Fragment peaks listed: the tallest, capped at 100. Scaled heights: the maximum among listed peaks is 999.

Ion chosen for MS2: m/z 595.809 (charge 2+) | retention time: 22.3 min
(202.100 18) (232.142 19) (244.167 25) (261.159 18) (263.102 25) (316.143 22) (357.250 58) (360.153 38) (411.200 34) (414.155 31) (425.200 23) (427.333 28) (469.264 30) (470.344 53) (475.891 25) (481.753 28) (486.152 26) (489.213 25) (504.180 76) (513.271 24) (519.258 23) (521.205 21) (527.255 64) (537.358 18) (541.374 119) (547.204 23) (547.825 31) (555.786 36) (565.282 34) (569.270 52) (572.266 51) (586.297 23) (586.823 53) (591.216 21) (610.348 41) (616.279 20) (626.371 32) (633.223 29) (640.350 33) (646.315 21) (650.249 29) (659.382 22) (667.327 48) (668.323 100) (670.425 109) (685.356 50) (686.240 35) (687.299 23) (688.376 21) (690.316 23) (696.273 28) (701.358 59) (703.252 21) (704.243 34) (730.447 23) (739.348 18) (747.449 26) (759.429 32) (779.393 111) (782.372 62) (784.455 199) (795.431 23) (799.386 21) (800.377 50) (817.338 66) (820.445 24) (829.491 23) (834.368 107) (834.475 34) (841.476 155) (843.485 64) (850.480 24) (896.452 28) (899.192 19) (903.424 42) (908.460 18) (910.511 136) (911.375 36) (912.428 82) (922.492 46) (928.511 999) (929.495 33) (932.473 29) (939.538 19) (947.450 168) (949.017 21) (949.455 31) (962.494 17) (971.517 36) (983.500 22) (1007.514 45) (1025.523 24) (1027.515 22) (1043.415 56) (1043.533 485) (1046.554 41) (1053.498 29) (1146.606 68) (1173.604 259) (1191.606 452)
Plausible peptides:
- FDSGNEALLPK (confidence 99%)
Assigned peaks: y_2 = 244.167, b_2 = 263.102, y_3 = 357.250, b_5-NH3 = 504.180, y_10-H2O^2 = 513.271, b_5 = 521.205, y_5 = 541.374, b_6-NH3 = 633.223, b_6 = 650.249, y_6 = 670.425, b_7-NH3 = 704.243, y_7 = 784.455, b_8-NH3 = 817.338, b_8 = 834.368, y_8 = 841.476, y_9-H2O = 910.511, y_9 = 928.511, b_9 = 947.450, y_10-H2O = 1025.523, y_10 = 1043.533

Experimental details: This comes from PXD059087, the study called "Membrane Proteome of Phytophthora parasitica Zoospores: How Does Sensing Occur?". Sampled organism(s): Phytophthora nicotianae. Sample conditions: material: zoospore flagella membrane fraction; time: zoospore stage; medium: V8 liquid medium, then 2% water agar for 7 days, zoospores released in water; extract: membrane-enriched (Mem-PER), SDS-PAGE gel band in-gel tryptic digest. Proteolytic enzyme: trypsin. Instrument | timsTOF Pro.